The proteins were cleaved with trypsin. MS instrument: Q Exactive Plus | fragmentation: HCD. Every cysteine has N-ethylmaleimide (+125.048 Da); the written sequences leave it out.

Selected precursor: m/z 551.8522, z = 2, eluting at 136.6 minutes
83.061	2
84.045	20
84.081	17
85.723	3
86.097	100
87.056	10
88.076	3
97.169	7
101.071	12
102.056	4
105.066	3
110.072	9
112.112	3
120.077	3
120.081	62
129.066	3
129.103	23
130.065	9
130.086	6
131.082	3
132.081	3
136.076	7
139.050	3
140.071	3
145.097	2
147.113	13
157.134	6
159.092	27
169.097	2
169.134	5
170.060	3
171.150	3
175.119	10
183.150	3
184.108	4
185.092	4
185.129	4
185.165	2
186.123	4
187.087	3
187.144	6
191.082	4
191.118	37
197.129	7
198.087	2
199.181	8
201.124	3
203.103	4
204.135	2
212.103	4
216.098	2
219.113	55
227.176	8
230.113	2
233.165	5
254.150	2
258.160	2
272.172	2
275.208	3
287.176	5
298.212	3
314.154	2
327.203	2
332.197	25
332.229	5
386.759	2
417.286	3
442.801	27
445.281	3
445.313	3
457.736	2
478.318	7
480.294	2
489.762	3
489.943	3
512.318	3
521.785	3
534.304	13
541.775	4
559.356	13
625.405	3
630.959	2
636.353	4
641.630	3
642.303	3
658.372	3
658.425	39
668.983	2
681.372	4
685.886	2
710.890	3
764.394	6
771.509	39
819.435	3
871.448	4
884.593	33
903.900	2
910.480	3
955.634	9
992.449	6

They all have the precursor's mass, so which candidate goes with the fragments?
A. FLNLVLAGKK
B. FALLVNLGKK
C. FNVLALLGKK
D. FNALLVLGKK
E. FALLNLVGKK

B; FALLVNLGKK.

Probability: 99%
Matched peaks:
- imm(K-NH3), 84.081
- imm(L/I), 86.097
- imm(N), 87.056
- imm(F), 120.081
- y1-H2O, 129.103
- y1-NH3, 130.086
- y1, 147.113
- int(AL-CO), 157.134
- int(AL), 185.129
- int(GK), 186.123
- a2, 191.118
- int(LL-CO), 199.181
- b2, 219.113
- int(LL), 227.176
- y2, 275.208
- int(ALL), 298.212
- int(LVN), 327.203
- b3, 332.197
- y3, 332.229
- a4, 417.286
- y8^2, 442.801
- b4, 445.281
- y4, 445.313
- y9^2, 478.318
- y5, 559.356
- y6, 658.425
- y7, 771.509
- y8, 884.593
- y9, 955.634